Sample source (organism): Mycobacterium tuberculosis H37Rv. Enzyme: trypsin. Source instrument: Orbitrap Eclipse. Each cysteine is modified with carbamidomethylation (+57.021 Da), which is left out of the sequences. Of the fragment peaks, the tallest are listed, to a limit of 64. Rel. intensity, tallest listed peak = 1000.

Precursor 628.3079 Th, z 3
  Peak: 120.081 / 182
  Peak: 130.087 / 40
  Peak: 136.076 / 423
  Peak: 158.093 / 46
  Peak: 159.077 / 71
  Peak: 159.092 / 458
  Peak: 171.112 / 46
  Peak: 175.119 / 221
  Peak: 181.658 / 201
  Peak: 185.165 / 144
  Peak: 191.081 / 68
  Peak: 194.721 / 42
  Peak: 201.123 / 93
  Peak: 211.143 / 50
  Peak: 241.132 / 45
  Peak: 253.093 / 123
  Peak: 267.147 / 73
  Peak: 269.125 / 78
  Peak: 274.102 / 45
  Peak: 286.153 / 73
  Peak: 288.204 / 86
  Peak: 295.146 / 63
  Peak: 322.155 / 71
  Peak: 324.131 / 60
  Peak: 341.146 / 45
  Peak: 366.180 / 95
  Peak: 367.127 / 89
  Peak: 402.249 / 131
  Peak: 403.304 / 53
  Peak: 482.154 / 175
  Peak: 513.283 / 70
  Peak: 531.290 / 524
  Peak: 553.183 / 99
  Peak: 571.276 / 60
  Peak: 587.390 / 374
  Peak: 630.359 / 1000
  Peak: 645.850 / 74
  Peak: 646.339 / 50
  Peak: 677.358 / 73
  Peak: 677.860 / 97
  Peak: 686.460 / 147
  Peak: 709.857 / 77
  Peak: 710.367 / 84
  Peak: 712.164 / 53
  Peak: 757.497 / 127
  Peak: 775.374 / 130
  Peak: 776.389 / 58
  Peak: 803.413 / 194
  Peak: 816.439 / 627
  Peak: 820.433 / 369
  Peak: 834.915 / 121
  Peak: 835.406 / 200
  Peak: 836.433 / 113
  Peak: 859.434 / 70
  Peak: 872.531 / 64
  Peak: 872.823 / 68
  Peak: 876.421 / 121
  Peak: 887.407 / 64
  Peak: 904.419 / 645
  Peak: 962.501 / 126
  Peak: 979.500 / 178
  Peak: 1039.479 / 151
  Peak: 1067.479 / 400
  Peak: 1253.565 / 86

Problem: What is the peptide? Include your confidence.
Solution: ERPSFTGEYWVENLR (very strong)

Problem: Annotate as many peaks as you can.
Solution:
ion	m/z
y1	175.119
y2	288.204
y3	402.249
y4	531.290
y5	630.359
y6	816.439
y7	979.500
b2	286.153
b7	775.374
b8	904.419
b9	1067.479
b10	1253.565
y1-NH3	158.093
y4-H2O	513.283
b2-NH3	269.125
b3-NH3	366.180
a8	876.421
internal TG	159.077
F immonium	120.081
Y immonium	136.076
W immonium	159.092

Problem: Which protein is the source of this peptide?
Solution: Mycolipanoate synthase (msl3, A0A089QRB9), residues 767 to 781.

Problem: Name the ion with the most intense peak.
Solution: Identity of m/z 630.359: y5 - the last 5 residues (VENLR), charge 1+.

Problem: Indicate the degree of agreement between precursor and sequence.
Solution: The theoretical value, m/z 628.3076, yields a relative error of +0.5 ppm.

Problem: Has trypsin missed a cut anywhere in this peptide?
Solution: It has none.